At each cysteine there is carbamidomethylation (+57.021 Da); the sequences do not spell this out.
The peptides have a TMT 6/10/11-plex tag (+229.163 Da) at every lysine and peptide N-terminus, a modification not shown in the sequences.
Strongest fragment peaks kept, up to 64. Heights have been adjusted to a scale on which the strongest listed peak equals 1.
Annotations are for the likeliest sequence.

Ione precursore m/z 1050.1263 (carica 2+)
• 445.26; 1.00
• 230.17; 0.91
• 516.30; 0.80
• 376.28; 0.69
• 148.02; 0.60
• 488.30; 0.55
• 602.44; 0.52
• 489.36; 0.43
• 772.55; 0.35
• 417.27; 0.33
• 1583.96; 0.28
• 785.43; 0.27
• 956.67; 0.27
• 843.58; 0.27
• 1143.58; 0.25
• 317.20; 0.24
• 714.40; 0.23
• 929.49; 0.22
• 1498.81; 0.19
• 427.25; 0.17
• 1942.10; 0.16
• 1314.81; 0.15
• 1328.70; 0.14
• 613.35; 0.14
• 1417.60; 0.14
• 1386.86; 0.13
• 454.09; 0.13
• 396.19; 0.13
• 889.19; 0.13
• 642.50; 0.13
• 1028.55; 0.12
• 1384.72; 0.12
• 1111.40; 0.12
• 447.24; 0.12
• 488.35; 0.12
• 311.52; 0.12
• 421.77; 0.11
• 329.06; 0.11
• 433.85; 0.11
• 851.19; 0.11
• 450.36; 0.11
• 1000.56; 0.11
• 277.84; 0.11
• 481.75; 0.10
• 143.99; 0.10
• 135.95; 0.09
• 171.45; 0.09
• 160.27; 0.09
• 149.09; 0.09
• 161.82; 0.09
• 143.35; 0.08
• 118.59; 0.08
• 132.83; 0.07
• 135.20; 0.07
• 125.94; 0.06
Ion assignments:
230.17: intact tag
317.20: b1
376.28: y1
417.27: a2
427.25: b2-H2O
445.26: b2
488.30: a3
489.36: y2
516.30: b3
602.44: y3
613.35: b4
714.40: b5
772.55: y5
785.43: b6
843.58: y6
929.49: b8
956.67: y7
1000.56: a9
1028.55: b9
1143.58: b10
1314.81: y11
1384.72: b13
1583.96: y14
Rank 1: SQAPTAGSVDLAGILLK (prob. 0.99)
Modifications: only the fixed ones; Formula: C88[13C]8H165N21[15N]2O28; Error: -1.1 ppm; Matched intensity: 68%; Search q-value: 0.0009; Neutral mass: 2098.238 Da

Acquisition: Protease used: trypsin. Spectra from Orbitrap Fusion Lumos.